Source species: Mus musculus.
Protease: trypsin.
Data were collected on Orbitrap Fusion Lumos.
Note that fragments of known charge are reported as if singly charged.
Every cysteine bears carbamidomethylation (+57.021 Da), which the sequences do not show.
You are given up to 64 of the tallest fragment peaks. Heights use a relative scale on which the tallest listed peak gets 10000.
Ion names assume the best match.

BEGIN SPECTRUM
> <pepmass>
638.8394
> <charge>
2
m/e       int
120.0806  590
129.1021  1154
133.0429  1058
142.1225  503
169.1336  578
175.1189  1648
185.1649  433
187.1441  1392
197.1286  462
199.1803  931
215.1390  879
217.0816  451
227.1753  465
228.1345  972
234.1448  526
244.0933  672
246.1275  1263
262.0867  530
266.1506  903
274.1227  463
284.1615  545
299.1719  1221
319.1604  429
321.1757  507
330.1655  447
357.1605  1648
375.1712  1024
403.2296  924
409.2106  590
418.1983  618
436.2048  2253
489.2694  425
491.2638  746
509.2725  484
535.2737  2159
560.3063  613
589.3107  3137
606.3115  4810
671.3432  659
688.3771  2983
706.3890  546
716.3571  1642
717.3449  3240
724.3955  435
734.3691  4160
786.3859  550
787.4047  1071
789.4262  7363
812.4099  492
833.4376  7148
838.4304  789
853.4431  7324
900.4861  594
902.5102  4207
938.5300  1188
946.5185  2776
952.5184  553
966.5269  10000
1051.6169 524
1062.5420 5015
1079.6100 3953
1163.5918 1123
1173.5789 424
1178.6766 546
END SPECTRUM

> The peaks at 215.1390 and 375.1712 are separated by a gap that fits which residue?
The separation is 160.0322, consistent with cysteine (C) with carbamidomethylation at residue mass 160.0306.

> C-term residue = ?
Arginine, written R.

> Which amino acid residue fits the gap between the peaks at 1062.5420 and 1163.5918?
The residue mass of threonine (T) is 101.0477, which matches the gap of 101.0498.

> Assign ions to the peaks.
133.0429: imm. C(cam), 175.1189: y(1), 187.1441: a(2), 197.1286: b(2)-H2O, 215.1390: b(2), 357.1605: b(3)-H2O, 375.1712: b(3), 403.2296: y(3), 671.3432: y(5)-NH3, 688.3771: b(6), 789.4262: y(6), 902.5102: y(7), 1062.5420: y(8), 1163.5918: y(9)

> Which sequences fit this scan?
LTCLTVWLDR (confidence 99%)

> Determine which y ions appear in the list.
y1, y3, y6, y7, y8 and y9.

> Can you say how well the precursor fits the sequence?
Using the theoretical m/z of 638.8395, one obtains an error of -0.2 ppm.

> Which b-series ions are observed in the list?
b2, b3 and b6.

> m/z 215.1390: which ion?
m/z: 215.1390 | Ion: b(2) | Description: the first 2 residues (LT), charge 1+